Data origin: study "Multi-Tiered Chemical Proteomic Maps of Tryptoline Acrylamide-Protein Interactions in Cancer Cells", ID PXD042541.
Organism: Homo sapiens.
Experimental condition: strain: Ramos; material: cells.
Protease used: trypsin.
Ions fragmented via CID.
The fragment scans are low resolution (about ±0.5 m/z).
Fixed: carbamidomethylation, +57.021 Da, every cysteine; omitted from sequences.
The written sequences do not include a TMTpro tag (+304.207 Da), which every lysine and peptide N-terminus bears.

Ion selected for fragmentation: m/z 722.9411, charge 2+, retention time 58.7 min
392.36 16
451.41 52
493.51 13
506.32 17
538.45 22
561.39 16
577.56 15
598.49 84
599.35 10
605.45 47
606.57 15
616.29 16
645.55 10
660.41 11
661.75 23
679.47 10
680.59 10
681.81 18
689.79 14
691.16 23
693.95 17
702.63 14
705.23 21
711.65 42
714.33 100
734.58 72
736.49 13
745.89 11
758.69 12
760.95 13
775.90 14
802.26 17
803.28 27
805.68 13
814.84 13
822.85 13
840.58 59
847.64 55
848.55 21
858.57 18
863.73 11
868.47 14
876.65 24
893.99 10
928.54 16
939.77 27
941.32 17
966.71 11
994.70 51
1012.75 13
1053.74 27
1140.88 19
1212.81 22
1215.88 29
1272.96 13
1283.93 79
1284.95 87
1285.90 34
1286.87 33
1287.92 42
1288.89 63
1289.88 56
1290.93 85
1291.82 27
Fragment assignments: 451.41 [y1], 598.49 [y2], 711.65 [y3], 840.58 [y4], 939.77 [y5], 1053.74 [y6], 392.36 [b1], 506.32 [b2], 605.45 [b3], 734.58 [b4], 847.64 [b5], 994.70 [b6], 577.56 [a3], 966.71 [a6], 714.33 [prec-H2O(2+)], 599.35 [y2 13C], 606.57 [b3 13C], 848.55 [b5 13C]
Sequence: SNVEIFK 99%
PTMs: only the fixed ones | Monoisotopic mass: 1443.8583 Da | Error: +6.5 ppm | Matched intensity: 40% | Bonds covered: 6 of 6 | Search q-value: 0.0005 | Protein match: Protein SDA1 homolog (SDAD1, Q9NVU7) | Position in protein: 40-46 | Taxon: Homo sapiens | Measured neutral mass: 1443.868 Da